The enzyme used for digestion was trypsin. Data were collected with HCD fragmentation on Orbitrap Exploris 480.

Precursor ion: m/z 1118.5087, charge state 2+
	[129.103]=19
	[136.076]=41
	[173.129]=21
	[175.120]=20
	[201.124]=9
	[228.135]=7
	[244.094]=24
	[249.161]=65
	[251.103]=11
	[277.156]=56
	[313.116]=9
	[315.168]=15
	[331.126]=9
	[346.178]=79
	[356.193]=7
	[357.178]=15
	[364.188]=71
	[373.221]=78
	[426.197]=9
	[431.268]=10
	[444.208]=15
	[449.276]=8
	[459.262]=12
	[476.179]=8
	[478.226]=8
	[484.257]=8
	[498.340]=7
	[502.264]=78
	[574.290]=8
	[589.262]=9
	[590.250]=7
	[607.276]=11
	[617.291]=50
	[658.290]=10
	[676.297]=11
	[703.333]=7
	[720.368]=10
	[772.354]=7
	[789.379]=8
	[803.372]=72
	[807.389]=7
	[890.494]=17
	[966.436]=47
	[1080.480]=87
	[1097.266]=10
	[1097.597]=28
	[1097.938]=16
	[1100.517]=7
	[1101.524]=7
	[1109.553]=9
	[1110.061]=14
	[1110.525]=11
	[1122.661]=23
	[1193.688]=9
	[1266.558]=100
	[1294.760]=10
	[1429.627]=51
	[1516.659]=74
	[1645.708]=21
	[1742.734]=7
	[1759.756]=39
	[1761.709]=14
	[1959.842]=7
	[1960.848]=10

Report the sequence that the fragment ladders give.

The neutral mass calculated from the precursor m/z 1118.5087 and charge 2+ is 2235.003 Da.

Reading from the C-terminal end, the y series starts at water plus a proton (19.018):
y1 175.120: +156.102 = R
y3 373.221: +198.101 = tentatively P + T, order unknown
y4 502.264: +129.043 = E
y5 617.291: +115.027 = D
y6 803.372: +186.081 = W
y7 966.436: +163.064 = Y
y8 1080.480: +114.044 = N
y9 1266.558: +186.078 = W
y10 1429.627: +163.069 = Y
y11 1516.659: +87.032 = S
y12 1645.708: +129.049 = E
y13 1759.756: +114.048 = N
From the final y ion to the full peptide (MH+): 476.25 = an unresolved gap

For the b series, read from the N-terminus and start from a proton (1.007):
b2 277.156: +276.149 = tentatively L/I + Y, order unknown
b3 364.188: +87.032 = S
b 807.389: +443.201 = an unresolved gap
b 1960.848: +1153.459 = an unresolved gap
From the last b ion up to MH+ less water: 257.15 = tentatively E + K, or R + T, order unknown

Across the two ladders, b 364.188 to the complement of y 1759.756: 113.07 = L/I
Across the two ladders, b 1960.848 to the complement of y 373.221: 97.05 = P
Across the two ladders, b 1960.848 to the complement of y 175.120: 101.05 = T

Combined: <276.149>SLNESYWNYWDEPTR. These steps give only the mass of each gap. Leu and Ile weigh the same, so both are written L.

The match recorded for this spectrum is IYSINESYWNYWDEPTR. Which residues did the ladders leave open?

276.149 Da is IY, whose residues add up to 276.147.
Peptide mass: 2234.991 Da (calculated).

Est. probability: 99%
Identified fragments: y9 1266.558 | y8 1080.480 | b3-H2O 346.178 | y3 373.221 | y4 502.264 | y11 1516.659 | y6 803.372 | b3 364.188 | a2 249.161 | b2 277.156 | y10 1429.627 | y5 617.291 | y7 966.436 | immonium Y 136.076 | y13 1759.756 | int. NE 244.094 | y12 1645.708 | int. SI-CO 173.129 | y1 175.120 | int. SINE 444.208 | int. INE 357.178 | int. SIN 315.168 | b4-H2O 459.262 | int. YS 251.103 | b15 1960.848 | int. SI 201.124 | int. NES-H2O 313.116 | int. NES 331.126 | b5-NH3 574.290 | y4-H2O 484.257 | b7-H2O 789.379 | int. IN 228.135 | b7 807.389 | b6-NH3 703.333 | y3-NH3 356.193